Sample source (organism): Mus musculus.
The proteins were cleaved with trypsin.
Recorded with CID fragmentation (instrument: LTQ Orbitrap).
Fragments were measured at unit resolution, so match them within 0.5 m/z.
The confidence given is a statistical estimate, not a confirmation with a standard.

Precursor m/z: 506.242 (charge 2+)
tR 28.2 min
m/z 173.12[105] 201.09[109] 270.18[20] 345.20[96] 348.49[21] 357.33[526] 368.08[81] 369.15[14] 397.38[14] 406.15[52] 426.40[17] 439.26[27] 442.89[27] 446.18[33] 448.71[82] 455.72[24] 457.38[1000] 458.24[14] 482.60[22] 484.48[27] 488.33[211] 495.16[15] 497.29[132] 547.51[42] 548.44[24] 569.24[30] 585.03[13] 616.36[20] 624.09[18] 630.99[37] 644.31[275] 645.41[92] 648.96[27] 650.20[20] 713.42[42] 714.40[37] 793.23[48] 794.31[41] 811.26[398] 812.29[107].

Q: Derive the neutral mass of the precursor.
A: 1010.469 Da, from (m/z − 1.00728) × 2.

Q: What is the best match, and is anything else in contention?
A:
1. SLS(+79.97)PTTPTK (99%)

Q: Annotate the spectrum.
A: 457.38 is precursor-H3PO4++, 357.33 is y(7)-H3PO4++, 811.26 is y(7), 644.31 is y(6), 497.29 is precursor-H2O++, 201.09 is b(2), 812.29 is y(7) 13C, 173.12 is a(2), 345.20 is y(3), 645.41 is y(6) 13C, 368.08 is b(3), 406.15 is y(7)++, 793.23 is y(7)-H2O, 713.42 is y(7)-H3PO4, 446.18 is y(4), 569.24 is b(6)-H3PO4, 270.18 is b(3)-H3PO4, 369.15 is b(3) 13C